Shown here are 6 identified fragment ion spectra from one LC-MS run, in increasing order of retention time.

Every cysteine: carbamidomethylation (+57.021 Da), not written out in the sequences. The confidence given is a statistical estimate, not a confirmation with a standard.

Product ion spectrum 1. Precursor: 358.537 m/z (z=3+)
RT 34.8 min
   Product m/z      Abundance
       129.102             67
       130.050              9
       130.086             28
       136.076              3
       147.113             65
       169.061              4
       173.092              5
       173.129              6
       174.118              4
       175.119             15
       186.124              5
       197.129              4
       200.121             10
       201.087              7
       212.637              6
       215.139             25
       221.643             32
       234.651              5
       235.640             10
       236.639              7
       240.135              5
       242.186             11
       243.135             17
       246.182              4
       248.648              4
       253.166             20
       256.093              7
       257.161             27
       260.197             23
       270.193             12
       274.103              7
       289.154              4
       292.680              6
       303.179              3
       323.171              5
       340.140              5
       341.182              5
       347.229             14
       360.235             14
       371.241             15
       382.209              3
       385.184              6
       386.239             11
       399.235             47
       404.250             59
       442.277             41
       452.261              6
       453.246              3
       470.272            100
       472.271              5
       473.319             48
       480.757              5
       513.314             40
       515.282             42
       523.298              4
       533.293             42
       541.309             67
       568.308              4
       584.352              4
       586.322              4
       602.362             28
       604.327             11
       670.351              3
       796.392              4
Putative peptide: LREAAEGSLK (prob. 99%)
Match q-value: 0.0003
Residues the ladder does not order: none
Ions assigned: 147.113 (y1); 260.197 (y2); 347.229 (y3); 174.118 (y3^2); 404.250 (y4); 533.293 (y5); 604.327 (y6); 480.757 (y9^2); 270.193 (b2); 399.235 (b3); 200.121 (b3^2); 470.272 (b4); 235.640 (b4^2); 541.309 (b5); 670.351 (b6); 129.102 (y1-18); 130.086 (y1-17); 242.186 (y2-18); 386.239 (y4-18); 515.282 (y5-18); 586.322 (y6-18); 253.166 (b2-17); 382.209 (b3-17); 452.261 (b4-18); 453.246 (b4-17); 523.298 (b5-18); 796.392 (b8-18); 371.241 (a3); 442.277 (a4); 513.314 (a5); 173.092 (int. EA-28); 201.087 (int. EA); 256.093 (int. EGS-18); 274.103 (int. EGS)

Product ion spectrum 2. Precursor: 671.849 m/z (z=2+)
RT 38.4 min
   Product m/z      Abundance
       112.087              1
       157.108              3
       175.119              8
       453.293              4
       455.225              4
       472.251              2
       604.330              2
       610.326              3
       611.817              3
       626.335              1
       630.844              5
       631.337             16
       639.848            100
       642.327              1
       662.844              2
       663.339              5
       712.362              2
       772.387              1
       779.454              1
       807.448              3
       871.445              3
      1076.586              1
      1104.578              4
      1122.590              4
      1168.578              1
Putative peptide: RPGM[Oxidation]INSVPAER (prob. 90%)
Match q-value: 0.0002
Residues the ladder does not order: R1-V8, P9-E11
Ions assigned: 175.119 (y1); 472.251 (y4); 871.445 (b8); 1168.578 (b11); 157.108 (y1-18); 455.225 (y4-17); 1122.590 (y11-64); 807.448 (b8-64); 1104.578 (b11-64); 639.848 (prec-64^2); 662.844 (prec-18^2); 663.339 (prec-17^2); 112.087 (immonium R-17)

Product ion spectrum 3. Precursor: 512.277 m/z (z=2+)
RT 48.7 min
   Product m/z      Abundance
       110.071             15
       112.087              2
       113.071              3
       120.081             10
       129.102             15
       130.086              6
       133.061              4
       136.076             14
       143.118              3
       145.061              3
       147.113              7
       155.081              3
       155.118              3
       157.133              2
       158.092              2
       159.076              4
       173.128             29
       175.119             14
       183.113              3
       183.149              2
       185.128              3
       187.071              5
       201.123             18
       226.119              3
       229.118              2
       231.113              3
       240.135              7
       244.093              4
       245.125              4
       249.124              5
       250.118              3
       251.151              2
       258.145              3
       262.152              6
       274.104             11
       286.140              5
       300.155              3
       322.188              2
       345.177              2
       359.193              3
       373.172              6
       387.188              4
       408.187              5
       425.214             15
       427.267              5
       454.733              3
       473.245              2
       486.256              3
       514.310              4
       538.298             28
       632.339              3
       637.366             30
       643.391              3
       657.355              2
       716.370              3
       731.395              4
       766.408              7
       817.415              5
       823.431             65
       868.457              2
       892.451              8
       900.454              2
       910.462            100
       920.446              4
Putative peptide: ISGEVLYSR (prob. 99%)
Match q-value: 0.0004
Residues the ladder does not order: none
Ions assigned: 175.119 (y1); 262.152 (y2); 425.214 (y3); 538.298 (y4); 637.366 (y5); 766.408 (y6); 823.431 (y7); 910.462 (y8); 201.123 (b2); 258.145 (b3); 387.188 (b4); 486.256 (b5); 158.092 (y1-17); 245.125 (y2-17); 408.187 (y3-17); 892.451 (y8-18); 183.113 (b2-18); 240.135 (b3-18); 173.128 (a2); 359.193 (a4); 145.061 (int. SG); 159.076 (int. GE-28); 187.071 (int. GE); 229.118 (int. EV); 274.104 (int. SGE); 286.140 (int. GEV); 373.172 (int. SGEV); 112.087 (immonium R-17); 136.076 (immonium Y)

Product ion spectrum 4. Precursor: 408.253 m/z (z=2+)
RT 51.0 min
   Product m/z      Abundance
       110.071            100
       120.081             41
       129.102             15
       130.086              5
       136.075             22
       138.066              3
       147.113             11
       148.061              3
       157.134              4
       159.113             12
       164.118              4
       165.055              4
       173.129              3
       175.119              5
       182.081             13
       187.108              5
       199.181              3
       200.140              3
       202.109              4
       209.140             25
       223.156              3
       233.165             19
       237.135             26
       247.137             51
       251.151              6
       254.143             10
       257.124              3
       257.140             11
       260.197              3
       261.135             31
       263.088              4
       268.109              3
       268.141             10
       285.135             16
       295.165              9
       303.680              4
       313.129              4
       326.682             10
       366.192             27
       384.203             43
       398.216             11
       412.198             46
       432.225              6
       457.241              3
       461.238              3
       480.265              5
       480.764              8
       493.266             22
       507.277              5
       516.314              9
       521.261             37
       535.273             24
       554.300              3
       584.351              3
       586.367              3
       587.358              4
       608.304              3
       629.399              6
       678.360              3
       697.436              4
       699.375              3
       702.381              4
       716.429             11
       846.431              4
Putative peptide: VSIANALK (prob. 90%)
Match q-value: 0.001
Residues the ladder does not order: A4-A6
Ions assigned: 147.113 (y1); 260.197 (y2); 516.314 (y5); 629.399 (y6); 716.429 (y7); 187.108 (b2); 129.102 (y1-18); 130.086 (y1-17); 159.113 (a2)

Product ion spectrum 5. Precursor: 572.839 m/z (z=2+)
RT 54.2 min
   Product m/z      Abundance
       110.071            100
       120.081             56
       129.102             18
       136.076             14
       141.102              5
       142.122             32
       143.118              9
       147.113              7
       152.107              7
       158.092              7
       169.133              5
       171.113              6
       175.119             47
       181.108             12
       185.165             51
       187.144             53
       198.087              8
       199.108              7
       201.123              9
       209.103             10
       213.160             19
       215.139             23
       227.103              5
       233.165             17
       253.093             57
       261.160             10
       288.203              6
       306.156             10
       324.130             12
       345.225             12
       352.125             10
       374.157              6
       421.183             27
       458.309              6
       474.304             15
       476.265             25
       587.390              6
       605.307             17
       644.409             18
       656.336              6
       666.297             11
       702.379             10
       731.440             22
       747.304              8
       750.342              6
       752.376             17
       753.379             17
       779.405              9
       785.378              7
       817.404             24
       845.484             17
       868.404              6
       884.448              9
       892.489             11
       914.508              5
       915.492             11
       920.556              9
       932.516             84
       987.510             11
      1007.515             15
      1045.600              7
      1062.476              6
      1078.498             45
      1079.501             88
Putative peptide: VLSNSGISVIR (prob. 99%)
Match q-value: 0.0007
Residues the ladder does not order: S8-V9
Ions assigned: 175.119 (y1); 288.203 (y2); 474.304 (y4); 587.390 (y5); 644.409 (y6); 731.440 (y7); 845.484 (y8); 932.516 (y9); 1045.600 (y10); 213.160 (b2); 158.092 (y1-17); 914.508 (y9-18); 915.492 (y9-17); 185.165 (a2)
Likely also present: GTGLDDEGLIR [z=2] - 458.309 (y4); 702.379 (y6); 817.404 (y7); 987.510 (y9)

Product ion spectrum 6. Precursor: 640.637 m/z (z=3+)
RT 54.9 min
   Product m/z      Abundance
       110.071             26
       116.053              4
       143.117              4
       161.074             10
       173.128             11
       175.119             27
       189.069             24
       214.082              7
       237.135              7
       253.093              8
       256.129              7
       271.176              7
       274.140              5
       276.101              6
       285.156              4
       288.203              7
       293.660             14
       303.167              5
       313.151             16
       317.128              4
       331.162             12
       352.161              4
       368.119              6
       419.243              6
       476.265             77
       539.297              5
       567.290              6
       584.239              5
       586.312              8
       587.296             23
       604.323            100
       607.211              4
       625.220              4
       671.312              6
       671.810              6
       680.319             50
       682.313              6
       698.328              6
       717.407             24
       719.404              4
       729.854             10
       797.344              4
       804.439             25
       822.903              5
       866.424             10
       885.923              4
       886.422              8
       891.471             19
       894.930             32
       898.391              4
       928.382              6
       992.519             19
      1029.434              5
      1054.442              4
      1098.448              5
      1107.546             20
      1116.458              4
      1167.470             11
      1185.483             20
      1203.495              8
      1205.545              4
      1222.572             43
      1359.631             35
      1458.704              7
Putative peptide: MGSSVVHDDTSSIQGMIR (prob. 99%)
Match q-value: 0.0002
Residues the ladder does not order: S4-V5
Ions assigned: 175.119 (y1); 288.203 (y2); 419.243 (y3); 476.265 (y4); 604.323 (y5); 717.407 (y6); 804.439 (y7); 891.471 (y8); 992.519 (y9); 1107.546 (y10); 1222.572 (y11); 1359.631 (y12); 680.319 (y12^2); 1458.704 (y13); 729.854 (y13^2); 822.903 (y15^2); 866.424 (y16^2); 894.930 (y17^2); 189.069 (b2); 276.101 (b3); 698.328 (b7); 928.382 (b9); 1029.434 (b10); 1116.458 (b11); 1203.495 (b12); 271.176 (y2-17); 587.296 (y5-17); 1205.545 (y11-17); 671.312 (y12-18^2); 671.810 (y12-17^2); 885.923 (y17-18^2); 886.422 (y17-17^2); 1098.448 (b11-18); 1185.483 (b12-18); 161.074 (a2); 237.135 (int. VH); 253.093 (int. HD); 256.129 (int. SSV-18); 274.140 (int. SSV); 317.128 (int. QGM); 331.162 (int. GSSV); 352.161 (int. VHD); 368.119 (int. HDD); 110.071 (immonium H)

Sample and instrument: The enzyme used for digestion was trypsin. The mass spectrometer used was Orbitrap Exploris 480, with HCD as the fragmentation method.